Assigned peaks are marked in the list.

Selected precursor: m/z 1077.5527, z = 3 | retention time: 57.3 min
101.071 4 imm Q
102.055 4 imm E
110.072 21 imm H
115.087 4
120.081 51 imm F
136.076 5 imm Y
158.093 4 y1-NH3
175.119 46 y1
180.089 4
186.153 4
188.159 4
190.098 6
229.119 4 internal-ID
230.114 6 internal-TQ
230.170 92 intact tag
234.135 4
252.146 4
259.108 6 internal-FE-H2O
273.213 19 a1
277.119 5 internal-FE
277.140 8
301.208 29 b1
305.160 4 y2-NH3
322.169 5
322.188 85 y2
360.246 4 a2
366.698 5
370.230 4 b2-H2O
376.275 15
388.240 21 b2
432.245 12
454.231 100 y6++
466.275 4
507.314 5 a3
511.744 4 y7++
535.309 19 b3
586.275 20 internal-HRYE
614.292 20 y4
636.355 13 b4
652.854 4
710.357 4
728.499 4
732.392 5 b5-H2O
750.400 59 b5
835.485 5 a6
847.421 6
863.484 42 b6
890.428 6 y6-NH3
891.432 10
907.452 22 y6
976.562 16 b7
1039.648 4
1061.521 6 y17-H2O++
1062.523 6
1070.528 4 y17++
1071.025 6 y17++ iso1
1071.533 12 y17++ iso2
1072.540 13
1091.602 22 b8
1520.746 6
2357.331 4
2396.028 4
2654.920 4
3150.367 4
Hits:
  [+229.1629]-ASFTNIIDTQFEVTGLLEDHRYEFR (prob. 99%)
PTMs: a TMT 6/10/11-plex tag on the N-terminus | Molecular formula: C143[13C]4H221N36[15N]O45 | Precursor mass error: +3.6 ppm | Source protein: Titin (Ttn, A2ASS6) | Species: Mus musculus | Order taken from the database: T9-E18, H20-R21, Y22-E23

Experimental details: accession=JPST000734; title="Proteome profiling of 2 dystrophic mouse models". The origin of the sample is Mus musculus. Proteolytic enzyme: trypsin. MS instrument: Q Exactive | fragmentation: HCD.